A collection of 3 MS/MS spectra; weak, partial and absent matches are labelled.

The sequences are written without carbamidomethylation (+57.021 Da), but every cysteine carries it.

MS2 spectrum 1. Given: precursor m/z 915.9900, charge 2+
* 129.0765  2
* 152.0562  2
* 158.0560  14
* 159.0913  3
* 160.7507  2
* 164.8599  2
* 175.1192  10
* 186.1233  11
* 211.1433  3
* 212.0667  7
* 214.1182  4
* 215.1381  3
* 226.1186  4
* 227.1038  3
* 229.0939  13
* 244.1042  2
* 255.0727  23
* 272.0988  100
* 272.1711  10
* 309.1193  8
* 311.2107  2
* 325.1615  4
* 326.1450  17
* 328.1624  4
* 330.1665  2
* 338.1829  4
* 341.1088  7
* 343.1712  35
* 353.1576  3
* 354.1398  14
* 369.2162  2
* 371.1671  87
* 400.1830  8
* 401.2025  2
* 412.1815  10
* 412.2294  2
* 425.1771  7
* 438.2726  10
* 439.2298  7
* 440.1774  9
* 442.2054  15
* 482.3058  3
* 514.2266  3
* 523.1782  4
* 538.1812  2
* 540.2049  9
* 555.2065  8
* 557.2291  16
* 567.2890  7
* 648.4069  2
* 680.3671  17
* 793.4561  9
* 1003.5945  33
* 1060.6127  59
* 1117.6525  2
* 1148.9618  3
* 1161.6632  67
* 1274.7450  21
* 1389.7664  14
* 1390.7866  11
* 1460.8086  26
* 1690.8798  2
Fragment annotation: 158.0560 -> b1, 175.1192 -> y1, 186.1233 -> internal NV-CO, 211.1433 -> internal PI, 214.1182 -> internal NV, 215.1381 -> internal IT, 244.1042 -> a2, 255.0727 -> b2-NH3, 272.0988 -> b2, 330.1665 -> internal DIT, 338.1829 -> y2, 343.1712 -> a3, 353.1576 -> b3-H2O, 354.1398 -> b3-NH3, 369.2162 -> internal ITGP, 371.1671 -> b3, 400.1830 -> internal NVAD, 401.2025 -> internal ADIT, 425.1771 -> b4-NH3, 439.2298 -> y3, 442.2054 -> b4, 540.2049 -> b5-NH3, 557.2291 -> b5, 567.2890 -> y4, 680.3671 -> y5, 793.4561 -> y6, 1003.5945 -> y8, 1060.6127 -> y9, 1161.6632 -> y10, 1274.7450 -> y11, 1389.7664 -> y12, 1460.8086 -> y13
Putative IDs:
- (carb)-NNVADITGPIILQTYR (prob. 80%)
Precursor neutral mass: 1829.965 Da

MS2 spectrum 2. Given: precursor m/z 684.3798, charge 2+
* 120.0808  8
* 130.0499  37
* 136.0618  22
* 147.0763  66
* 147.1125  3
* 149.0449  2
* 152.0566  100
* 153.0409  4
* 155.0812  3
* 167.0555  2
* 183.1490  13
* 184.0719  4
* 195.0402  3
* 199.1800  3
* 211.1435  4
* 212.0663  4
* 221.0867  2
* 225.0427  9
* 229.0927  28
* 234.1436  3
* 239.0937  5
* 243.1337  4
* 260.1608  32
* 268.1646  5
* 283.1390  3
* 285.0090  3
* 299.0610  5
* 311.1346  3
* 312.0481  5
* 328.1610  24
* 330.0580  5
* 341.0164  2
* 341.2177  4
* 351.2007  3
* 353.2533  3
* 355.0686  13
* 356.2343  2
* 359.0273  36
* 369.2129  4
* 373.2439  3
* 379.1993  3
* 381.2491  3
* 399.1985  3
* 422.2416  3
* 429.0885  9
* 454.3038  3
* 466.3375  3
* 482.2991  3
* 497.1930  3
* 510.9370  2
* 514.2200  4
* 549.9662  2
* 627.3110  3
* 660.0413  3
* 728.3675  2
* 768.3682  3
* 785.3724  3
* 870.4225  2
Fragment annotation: 130.0499 -> y1-NH3, 147.0763 -> y1, 155.0812 -> internal GP, 183.1490 -> internal PI-CO, 211.1435 -> internal PI, 212.0663 -> b2-NH3, 229.0927 -> b2, 243.1337 -> y2-NH3, 260.1608 -> y2, 268.1646 -> internal GPI, 311.1346 -> b3-NH3, 328.1610 -> b3, 369.2129 -> internal ITGP, 373.2439 -> y3, 381.2491 -> internal GPII, 399.1985 -> b4, 497.1930 -> b5-NH3, 514.2200 -> b5, 627.3110 -> b6, 785.3724 -> b8
Putative IDs:
- NNVADITGPIILQ (prob. 99%)
Modifications: none | Calculated mass: 1366.7456 Da | Explained intensity: 46% | Backbone bonds with an ion: 9 of 12 | Precursor neutral mass: 1366.745 Da

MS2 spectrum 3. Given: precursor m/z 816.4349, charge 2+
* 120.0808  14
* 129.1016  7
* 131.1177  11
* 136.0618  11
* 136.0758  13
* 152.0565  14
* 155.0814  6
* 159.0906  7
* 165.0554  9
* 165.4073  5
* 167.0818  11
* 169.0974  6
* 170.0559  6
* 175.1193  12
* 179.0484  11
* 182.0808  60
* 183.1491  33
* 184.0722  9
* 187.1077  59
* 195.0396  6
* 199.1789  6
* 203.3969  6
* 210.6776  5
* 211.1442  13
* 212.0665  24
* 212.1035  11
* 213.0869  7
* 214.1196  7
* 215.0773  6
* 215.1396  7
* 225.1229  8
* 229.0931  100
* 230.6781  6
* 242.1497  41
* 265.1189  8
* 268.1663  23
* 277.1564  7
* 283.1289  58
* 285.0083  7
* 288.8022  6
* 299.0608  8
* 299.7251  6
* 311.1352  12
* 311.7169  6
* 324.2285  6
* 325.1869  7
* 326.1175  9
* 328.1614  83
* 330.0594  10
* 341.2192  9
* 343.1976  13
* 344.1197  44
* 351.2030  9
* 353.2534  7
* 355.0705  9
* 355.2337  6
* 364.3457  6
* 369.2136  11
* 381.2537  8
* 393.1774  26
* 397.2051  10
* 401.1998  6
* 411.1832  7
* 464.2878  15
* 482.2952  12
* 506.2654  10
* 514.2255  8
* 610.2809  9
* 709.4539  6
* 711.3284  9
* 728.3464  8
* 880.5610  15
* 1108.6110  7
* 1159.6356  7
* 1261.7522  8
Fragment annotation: 136.0758 -> imm(Y), 155.0814 -> internal GP, 182.0808 -> y1, 183.1491 -> internal PI-CO, 211.1442 -> internal PI, 212.0665 -> b2-NH3, 214.1196 -> internal NV, 215.1396 -> internal IT, 229.0931 -> b2, 242.1497 -> internal LQ, 265.1189 -> y2-H2O, 268.1663 -> internal GPI, 283.1289 -> y2, 311.1352 -> b3-NH3, 324.2285 -> internal PII, 325.1869 -> internal LQT-H2O, 328.1614 -> b3, 343.1976 -> internal LQT, 355.2337 -> internal ILQ, 369.2136 -> internal ITGP, 393.1774 -> y3-H2O, 401.1998 -> internal ADIT, 411.1832 -> y3, 506.2654 -> y4-H2O, 514.2255 -> b5, 610.2809 -> b6-NH3, 711.3284 -> b7-NH3
Putative IDs:
- NNVADITGPIILQTY (prob. 99%)
Modifications: none | Calculated mass: 1630.8566 Da | Explained intensity: 55% | Backbone bonds with an ion: 6 of 14 | Precursor neutral mass: 1630.855 Da

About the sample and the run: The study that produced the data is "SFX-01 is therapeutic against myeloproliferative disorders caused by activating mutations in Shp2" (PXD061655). The sample was prepared from Mus musculus. The study tests whether the sulforaphane complex SFX-01 inhibits hyperactive Shp2 in a Ptpn11 D61G mouse model of Noonan syndrome. For phosphoproteomics, CD11b+ myeloid bone marrow cells from wild-type or Ptpn11 D61G heterozygous mice were treated with PBS or 10 µM SFX-01 for 2 h, and their phosphopeptides were profiled. Experimental condition: material: CD11b+ myeloid bone marrow cells; genotype: Ptpn11 D61G heterozygous; time: 2 h; medium: serum-free medium; extract: TiO2-enriched phosphopeptides. Proteolytic enzyme: trypsin. Spectrometer: Q Exactive.